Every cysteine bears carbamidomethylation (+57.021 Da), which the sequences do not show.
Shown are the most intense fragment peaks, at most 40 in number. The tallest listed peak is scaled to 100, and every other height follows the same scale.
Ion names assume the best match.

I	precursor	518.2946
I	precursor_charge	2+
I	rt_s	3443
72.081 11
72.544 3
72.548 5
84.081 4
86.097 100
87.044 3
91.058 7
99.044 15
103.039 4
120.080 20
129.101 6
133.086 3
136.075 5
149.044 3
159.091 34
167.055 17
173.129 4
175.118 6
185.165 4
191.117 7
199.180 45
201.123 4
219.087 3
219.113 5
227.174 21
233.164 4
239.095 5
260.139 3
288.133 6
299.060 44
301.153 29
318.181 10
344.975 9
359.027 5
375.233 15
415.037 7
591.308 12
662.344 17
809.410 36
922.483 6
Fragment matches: y1 = 175.12, y3 = 375.23, y5 = 591.31, y6 = 662.34, y7 = 809.41, b2 = 227.17, a2 = 199.18, int LS-CO = 173.13, int FA-CO = 191.12, int LS = 201.12, int FA = 219.11, L/I immonium = 86.10, F immonium = 120.08
Peptide call: ILFATDLSR, probability 0.99
Mods: none
Share of listed intensity explained: 54%
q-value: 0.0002
From protein: Putative Universal stress protein (NITMOv2_3828, A0A0K2GHW2)
Protein positions: 8-16
Order not fixed by the main ion series: T5-D6, L7-S8

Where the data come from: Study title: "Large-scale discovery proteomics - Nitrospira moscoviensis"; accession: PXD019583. The analysed material came from Nitrospira moscoviensis. The proteins had been digested by trypsin. Spectrometer: Q Exactive.